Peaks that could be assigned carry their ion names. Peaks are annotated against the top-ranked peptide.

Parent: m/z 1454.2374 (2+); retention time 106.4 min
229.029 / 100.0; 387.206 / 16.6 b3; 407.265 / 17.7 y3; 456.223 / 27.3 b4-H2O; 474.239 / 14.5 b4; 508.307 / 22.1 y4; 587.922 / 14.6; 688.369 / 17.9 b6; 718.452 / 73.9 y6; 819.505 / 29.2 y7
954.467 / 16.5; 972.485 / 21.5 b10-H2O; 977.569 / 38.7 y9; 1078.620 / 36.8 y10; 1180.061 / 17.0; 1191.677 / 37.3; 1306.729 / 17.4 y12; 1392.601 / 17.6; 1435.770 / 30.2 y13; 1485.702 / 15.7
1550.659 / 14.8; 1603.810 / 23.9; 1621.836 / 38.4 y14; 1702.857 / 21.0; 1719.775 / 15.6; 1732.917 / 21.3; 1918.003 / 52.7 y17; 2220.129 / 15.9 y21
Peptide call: LLC[+57.0215]SITGGTSPAQWEDITGTTPLTFIK
Match confidence: 99%
Modifications: carbamidomethylation on C3 | Calculated mass: 2906.4736 Da | Backbone bonds with an ion: 13 of 26 | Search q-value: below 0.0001 | From protein: Ankyrin-3 (ANK3, Q12955) | Protein's organism: Homo sapiens | Order not fixed by the main ion series: L1-C3, I5-T6, G7-S10, P11-Q13, D16-I17, G19-T20, P22-L23, F25-K27

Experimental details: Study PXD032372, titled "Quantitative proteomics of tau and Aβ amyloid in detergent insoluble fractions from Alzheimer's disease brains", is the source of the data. Species sampled: Homo sapiens. Sample conditions: material: frontal cortex; clinical group: Alzheimer's disease. Digest: trypsin. Instrument: Orbitrap Eclipse (fragmentation by HCD).